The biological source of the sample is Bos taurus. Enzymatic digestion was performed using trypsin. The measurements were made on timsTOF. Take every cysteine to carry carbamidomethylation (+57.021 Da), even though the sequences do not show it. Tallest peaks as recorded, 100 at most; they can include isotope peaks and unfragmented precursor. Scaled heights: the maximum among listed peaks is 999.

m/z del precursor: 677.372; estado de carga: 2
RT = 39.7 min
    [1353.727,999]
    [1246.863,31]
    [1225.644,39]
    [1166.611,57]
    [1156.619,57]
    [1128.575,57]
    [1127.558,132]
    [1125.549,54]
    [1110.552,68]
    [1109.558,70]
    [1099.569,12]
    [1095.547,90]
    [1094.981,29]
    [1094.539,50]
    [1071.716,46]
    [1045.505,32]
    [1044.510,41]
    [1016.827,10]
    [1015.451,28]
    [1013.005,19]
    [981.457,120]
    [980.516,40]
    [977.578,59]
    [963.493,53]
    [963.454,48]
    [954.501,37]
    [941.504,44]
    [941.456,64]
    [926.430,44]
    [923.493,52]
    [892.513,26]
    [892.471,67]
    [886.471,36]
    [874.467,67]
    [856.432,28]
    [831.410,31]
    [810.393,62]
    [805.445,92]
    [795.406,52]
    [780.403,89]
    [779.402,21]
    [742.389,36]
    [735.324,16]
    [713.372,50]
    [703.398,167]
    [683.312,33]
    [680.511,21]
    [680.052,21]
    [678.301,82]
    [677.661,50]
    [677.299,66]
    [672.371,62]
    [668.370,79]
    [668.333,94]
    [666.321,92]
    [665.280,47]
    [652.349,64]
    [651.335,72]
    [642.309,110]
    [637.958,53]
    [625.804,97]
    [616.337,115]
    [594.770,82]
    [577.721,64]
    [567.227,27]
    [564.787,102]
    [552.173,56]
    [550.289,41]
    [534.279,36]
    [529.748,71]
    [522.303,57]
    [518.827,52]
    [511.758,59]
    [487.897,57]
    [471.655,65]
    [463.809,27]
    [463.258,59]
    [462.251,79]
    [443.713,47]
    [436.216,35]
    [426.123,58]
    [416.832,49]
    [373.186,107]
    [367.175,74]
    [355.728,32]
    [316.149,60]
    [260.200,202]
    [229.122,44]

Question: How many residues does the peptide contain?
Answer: Peptide length = 12 residues.

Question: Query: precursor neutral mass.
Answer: 1352.729 Da, where the mass equals 2 times (m/z − 1.00728).

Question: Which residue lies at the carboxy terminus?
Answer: K, lysine.

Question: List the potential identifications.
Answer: LLDAHTQISDLK, 99%

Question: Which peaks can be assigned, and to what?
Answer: 260.200 -> y2, 462.251 -> y4, 703.398 -> y6, 941.504 -> y8, 1127.558 -> y10, 550.289 -> b5, 651.335 -> b6, 779.402 -> b7, 892.471 -> b8, 1094.539 -> b10, 923.493 -> y8-H2O, 1109.558 -> y10-H2O, 874.467 -> b8-H2O, 522.303 -> a5, 668.370 -> precursor-H2O²⁺, 1353.727 -> precursor, 1110.552 -> y10-H2O M+1

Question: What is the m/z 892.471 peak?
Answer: At m/z 892.471: b8, corresponding to the first 8 residues (LLDAHTQI), charge 1+.